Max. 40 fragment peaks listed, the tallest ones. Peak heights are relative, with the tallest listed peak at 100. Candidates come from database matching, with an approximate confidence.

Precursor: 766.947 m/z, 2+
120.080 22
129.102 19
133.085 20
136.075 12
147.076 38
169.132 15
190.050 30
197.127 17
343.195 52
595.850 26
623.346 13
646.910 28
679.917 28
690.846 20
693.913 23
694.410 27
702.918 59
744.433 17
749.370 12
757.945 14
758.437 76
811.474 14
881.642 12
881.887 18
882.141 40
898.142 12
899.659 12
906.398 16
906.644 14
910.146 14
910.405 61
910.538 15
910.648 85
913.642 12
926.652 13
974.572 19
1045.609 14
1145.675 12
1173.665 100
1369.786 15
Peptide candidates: {"[-17.0265]-QELLRVLRAQPVQ": 0.90}
Mods: cyclisation to pyroglutamate on the N-terminus
Bond coverage: 5 of 12
Precursor neutral mass: 1531.879 Da
Fragment matches: {"y1": 147.076, "y3": 343.195, "y7": 811.474, "y8": 910.538, "y11++": 646.910, "b5": 623.346, "b10++": 595.850, "b12++": 693.913, "y12-NH3++": 702.918, "b8-NH3": 974.572, "b9-NH3": 1045.609, "b10-NH3": 1173.665, "b12-NH3": 1369.786, "p-H2O++": 757.945, "p-NH3++": 758.437, "PV-CO internal": 169.132, "PV internal": 197.127, "b12++ isotope": 694.410}

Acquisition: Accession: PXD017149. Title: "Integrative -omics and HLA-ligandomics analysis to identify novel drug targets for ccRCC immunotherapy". The analysed material came from Homo sapiens. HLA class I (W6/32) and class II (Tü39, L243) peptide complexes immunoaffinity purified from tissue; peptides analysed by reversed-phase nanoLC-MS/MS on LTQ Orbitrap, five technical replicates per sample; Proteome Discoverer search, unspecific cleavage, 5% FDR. Experimental condition: material: tumor tissue; clinical group: clear cell renal cell carcinoma; extract: HLA class II peptides (Tü39 and L243 immunoprecipitation). Peptides analyzed as is, no protease digest. The instrument in this experiment was LTQ Orbitrap; ions were fragmented by HCD.